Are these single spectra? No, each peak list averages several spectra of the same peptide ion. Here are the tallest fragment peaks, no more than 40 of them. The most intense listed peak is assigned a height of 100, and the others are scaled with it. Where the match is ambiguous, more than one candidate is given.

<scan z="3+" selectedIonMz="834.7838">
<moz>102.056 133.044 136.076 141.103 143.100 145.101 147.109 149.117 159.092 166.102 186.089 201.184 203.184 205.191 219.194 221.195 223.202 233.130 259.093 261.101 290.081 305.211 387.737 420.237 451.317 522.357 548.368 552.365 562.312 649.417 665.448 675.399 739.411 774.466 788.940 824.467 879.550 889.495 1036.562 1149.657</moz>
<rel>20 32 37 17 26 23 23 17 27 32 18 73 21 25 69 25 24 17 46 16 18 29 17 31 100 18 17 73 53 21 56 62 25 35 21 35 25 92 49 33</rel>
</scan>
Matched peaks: 451.317 [y1+], 889.495 [b6+], 552.365 [y2+], 675.399 [b4+], 665.448 [y3+], 562.312 [b3+], 1036.562 [b7+], 774.466 [b5+], 1149.657 [b8+], 133.044 [immonium C(cam)], 420.237 [b1+], 305.211 [cleaved tag], 879.550 [y5+], 102.056 [immonium E], 290.081 [internal C[Carbamidomethyl]E], 186.089 [internal NA]
Best candidate: [iTRAQ8plex]-DAALVDFLC[Carbamidomethyl]ENADVITK[iTRAQ8plex]
Assignment confidence: 0.99
Elemental formula: C96[13C]14H180N26[15N]2O35S
Matched intensity: 52%
Cleavages seen: 11 of 16

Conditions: Organism of origin: Escherichia coli. Fragmentation used: HCD.